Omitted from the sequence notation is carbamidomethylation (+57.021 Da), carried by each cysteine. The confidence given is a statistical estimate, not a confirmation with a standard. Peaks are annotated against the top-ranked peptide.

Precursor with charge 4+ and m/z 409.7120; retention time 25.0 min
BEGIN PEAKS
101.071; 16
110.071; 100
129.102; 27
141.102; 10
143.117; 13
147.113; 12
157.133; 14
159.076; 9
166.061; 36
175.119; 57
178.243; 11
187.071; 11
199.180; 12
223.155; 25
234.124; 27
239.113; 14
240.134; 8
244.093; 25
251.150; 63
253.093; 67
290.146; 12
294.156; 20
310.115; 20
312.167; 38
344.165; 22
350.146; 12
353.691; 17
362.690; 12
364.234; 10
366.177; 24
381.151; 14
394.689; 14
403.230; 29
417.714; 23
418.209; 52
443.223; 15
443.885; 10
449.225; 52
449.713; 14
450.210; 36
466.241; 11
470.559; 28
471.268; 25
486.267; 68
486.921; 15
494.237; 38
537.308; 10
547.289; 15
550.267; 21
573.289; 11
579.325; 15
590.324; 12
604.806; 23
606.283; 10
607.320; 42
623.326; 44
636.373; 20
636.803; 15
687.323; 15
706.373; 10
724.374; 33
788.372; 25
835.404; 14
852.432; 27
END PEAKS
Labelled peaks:
  175.119 y1
  290.146 y2
  403.230 y3
  550.267 y4
  687.323 y5
  344.165 y5 2+
  788.372 y6
  394.689 y6 2+
  636.803 y11 2+
  470.559 y12 3+
  364.234 b3
  240.134 b4 2+
  607.320 b6
  486.267 y4-CH4SO
  623.326 y5-CH4SO
  312.167 y5-CH4SO 2+
  724.374 y6-CH4SO
  362.690 y6-CH4SO 2+
  852.432 y7-CH4SO
  449.713 y7-H2O 2+
  450.210 y7-NH3 2+
  604.806 y11-CH4SO 2+
  199.180 a2
  579.325 a6
  244.093 internal DAG
  366.177 internal LHD
  381.151 internal HDAG
  101.071 imm(Q)
  110.071 imm(H)
Top hit: ILHDAGIQTHM(+15.99)LDR
Estimated probability: 99%
Modified residues: oxidation on M11 | Precursor mass error: -0.6 ppm | Bond coverage: 10 of 13 | Measured neutral mass: 1634.819 Da | Order not fixed by the main ion series: A5-G6, I7-Q8

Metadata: Taxonomy: Prevotella intermedia ATCC 25611 = DSM 20706. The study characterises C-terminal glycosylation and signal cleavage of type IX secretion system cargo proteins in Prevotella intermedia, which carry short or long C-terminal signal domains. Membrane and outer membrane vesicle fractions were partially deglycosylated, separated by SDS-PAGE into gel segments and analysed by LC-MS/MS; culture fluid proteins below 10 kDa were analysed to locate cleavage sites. enzyme=trypsin. Measurements were performed with Orbitrap Fusion Lumos as the instrument.